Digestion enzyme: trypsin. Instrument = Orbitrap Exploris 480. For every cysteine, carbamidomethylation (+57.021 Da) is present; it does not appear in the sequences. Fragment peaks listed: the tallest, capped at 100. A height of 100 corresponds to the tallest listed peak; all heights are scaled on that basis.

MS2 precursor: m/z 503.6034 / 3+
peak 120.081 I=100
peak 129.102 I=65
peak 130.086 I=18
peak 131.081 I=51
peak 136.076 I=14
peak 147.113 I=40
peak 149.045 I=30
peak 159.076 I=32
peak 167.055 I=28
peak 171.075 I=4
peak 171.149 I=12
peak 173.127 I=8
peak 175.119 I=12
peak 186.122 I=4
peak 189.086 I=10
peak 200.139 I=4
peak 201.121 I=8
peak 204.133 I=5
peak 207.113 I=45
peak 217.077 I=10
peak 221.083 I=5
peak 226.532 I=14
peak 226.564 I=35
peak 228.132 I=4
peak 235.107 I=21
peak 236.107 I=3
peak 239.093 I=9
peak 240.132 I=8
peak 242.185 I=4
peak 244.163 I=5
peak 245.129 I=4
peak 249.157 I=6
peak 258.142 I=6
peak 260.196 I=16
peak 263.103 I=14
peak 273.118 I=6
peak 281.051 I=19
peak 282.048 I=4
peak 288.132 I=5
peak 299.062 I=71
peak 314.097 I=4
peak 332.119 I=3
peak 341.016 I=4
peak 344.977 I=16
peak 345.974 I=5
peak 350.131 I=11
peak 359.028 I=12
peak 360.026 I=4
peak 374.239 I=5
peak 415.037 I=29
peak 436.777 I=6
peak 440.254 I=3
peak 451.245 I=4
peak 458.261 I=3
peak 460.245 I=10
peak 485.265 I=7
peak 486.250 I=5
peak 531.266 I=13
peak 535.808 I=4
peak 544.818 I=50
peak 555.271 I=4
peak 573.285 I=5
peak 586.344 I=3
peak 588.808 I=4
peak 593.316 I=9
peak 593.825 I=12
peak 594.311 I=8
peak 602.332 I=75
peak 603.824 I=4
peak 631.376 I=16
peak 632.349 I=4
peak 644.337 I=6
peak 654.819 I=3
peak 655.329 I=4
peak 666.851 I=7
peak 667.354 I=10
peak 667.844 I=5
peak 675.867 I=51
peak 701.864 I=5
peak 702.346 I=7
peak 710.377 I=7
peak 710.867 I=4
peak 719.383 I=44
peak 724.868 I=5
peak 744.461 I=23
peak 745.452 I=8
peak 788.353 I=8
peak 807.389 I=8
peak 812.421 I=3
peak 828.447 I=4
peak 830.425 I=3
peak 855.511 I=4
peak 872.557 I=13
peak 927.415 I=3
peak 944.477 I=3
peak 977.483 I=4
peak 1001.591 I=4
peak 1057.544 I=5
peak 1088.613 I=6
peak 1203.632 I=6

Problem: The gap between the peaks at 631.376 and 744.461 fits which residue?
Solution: gap=113.085; residue=leucine or isoleucine (L/I); residue mass=113.084

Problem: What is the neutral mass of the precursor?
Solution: The value is 1507.788 Da, the product of (m/z − 1.00728) and 3.

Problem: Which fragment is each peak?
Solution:
147.113 → y1+
260.196 → y2+
374.239 → y3+
631.376 → y5+
744.461 → y6+
872.557 → y7+
436.777 → y7++
1001.591 → y8+
544.818 → y9++
602.332 → y10++
675.867 → y11++
719.383 → y12++
159.076 → b2+
129.102 → y1-H2O+
130.086 → y1-NH3+
242.185 → y2-H2O+
485.265 → y4-H2O+
486.250 → y4-NH3+
535.808 → y9-H2O++
593.825 → y10-NH3++
667.354 → y11-NH3++
710.377 → y12-H2O++
710.867 → y12-NH3++
288.132 → b3-H2O+
131.081 → a2+
200.139 → int(NI-CO)
207.113 → int(SF-CO)
228.132 → int(NI)
235.107 → int(SF)
240.132 → int(EK-H2O)
258.142 → int(EK)
263.103 → int(FD)
458.261 → int(SEKL)
120.081 → imm. F

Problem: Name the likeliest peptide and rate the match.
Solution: ASFDSEKLKENIK (prob. 99%)